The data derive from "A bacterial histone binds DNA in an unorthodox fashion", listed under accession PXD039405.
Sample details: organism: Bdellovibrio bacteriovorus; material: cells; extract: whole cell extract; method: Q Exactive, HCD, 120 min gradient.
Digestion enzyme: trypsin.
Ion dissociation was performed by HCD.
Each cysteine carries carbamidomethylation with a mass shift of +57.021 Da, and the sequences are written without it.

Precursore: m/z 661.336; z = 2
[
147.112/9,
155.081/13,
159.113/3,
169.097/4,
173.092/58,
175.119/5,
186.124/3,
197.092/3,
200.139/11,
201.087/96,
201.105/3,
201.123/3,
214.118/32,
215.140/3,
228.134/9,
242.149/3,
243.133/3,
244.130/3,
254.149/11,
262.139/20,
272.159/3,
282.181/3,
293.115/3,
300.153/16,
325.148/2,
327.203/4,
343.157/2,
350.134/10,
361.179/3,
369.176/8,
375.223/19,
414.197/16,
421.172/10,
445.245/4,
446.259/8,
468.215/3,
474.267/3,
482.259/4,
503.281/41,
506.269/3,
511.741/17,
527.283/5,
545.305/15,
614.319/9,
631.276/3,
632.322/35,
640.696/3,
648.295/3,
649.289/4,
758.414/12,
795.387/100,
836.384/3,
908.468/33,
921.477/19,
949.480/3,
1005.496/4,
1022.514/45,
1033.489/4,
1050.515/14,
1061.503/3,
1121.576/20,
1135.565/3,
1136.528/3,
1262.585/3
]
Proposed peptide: AEVNIYEGALDK (prob. 99%)
Chemical formula: C58H92N14O21
Share of listed intensity explained: 75%
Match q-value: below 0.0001
Interpreted peaks:
795.387	y(7)
201.087	b(2)
173.092	a(2)
1022.514	y(9)
503.281	y(5)
632.322	y(6)
908.468	y(8)
214.118	internal VN
262.139	y(2)
1121.576	y(10)
375.223	y(3)
300.153	b(3)
414.197	b(4)
200.139	internal NI-CO
421.172	internal YEGA
350.134	internal YEG
147.112	y(1)
228.134	internal NI
614.319	y(6)-H2O
446.259	y(4)
527.283	b(5)
327.203	internal VNI
186.124	internal VN-CO
244.130	y(2)-H2O
242.149	internal GAL
272.159	a(3)